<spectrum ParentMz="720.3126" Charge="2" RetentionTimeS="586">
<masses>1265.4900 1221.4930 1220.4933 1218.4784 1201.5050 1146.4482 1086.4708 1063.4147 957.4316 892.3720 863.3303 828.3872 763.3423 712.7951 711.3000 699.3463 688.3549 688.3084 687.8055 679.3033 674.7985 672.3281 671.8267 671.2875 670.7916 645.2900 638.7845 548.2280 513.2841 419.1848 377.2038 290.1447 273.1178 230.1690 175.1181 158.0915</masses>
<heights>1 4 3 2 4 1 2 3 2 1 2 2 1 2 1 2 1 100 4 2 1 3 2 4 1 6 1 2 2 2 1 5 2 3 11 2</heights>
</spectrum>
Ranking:
* [TMT6plex]-M[Oxidation]AEGEEEEDR, probability 0.99
PTMs: a TMT 6/10/11-plex tag on the N-terminus and oxidation on M1; Formula: C53[13C]4H91N14[15N]O26S; Error: +1.5 ppm; Protein match: Chromodomain helicase DNA-binding protein 4b (chd4b, F1RBT2); Protein positions: 68-77; Taxon: Danio rerio; Observed mass: 1438.611 Da
Marked peaks: 158.09 -> y1-17 | 175.12 -> y1 | 230.17 -> tag ion | 273.12 -> y2-17 | 290.14 -> y2 | 377.20 -> b1 | 419.18 -> y3 | 513.28 -> b3-64 | 548.23 -> y4 | 688.31 -> precursor-64^2 | 699.35 -> b5-64 | 711.30 -> precursor-18^2 | 763.34 -> b5 | 828.39 -> b6-64 | 863.33 -> y7 | 892.37 -> b6 | 957.43 -> b7-64 | 1063.41 -> y9 | 1086.47 -> b8-64 | 1201.51 -> b9-64 | 1265.49 -> b9

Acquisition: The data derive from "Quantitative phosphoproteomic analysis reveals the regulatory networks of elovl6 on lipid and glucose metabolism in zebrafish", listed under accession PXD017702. The sample analysed here came from Danio rerio. Sample conditions: material: liver; extract: IMAC phosphopeptide enrichment; tmt mix: wild type and elovl6 knockout livers. Protein cleavage by trypsin. MS/MS on Q Exactive Plus, fragmentation by HCD.